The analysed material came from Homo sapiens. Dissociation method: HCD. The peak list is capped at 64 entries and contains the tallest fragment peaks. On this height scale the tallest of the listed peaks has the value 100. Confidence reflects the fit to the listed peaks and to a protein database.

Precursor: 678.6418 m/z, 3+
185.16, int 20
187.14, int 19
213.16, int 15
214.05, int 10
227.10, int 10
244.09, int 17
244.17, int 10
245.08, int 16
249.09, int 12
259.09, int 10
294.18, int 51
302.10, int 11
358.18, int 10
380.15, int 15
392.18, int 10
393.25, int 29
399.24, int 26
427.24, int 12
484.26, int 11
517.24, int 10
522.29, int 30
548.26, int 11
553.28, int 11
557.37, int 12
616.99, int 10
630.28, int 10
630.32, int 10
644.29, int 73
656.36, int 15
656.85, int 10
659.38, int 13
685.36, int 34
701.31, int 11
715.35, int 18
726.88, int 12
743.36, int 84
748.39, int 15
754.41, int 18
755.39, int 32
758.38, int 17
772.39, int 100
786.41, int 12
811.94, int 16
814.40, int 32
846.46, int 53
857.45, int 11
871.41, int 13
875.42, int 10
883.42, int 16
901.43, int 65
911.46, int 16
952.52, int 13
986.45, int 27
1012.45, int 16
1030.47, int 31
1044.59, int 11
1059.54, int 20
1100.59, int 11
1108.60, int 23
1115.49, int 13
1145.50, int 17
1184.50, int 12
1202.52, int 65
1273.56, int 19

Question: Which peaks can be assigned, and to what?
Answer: y2 (294.18), y3 (393.25), y4 (522.29), y5 (685.36), y6 (772.39), y7 (901.43), y8 (1030.47), y9 (1145.50), y10 (1202.52), y11 (1273.56), y7-18 (883.42), y10-18 (1184.50), b4-18 (427.24), b5-18 (484.26), b6-18 (644.29), b7-18 (743.36), b8-18 (814.40), b9-18 (871.41), b10-18 (986.45), b11-18 (1115.49), int AGD (244.09), int DE (245.08), int EE (259.09), int GDE (302.10), int ESY (380.15), int YEV (392.18)

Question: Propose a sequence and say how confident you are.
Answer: IMTVGC[+57.0215]VAGDEESYEVFK - 0.99

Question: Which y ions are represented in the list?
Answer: y2, y3, y4, y5, y6, y7, y8, y9, y10 and y11.

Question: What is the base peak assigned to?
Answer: Identity of m/z 772.39: y6 - the last 6 residues (SYEVFK), charge 1+.

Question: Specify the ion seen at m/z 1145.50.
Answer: Identity of m/z 1145.50: y9 - the last 9 residues (DEESYEVFK), charge 1+.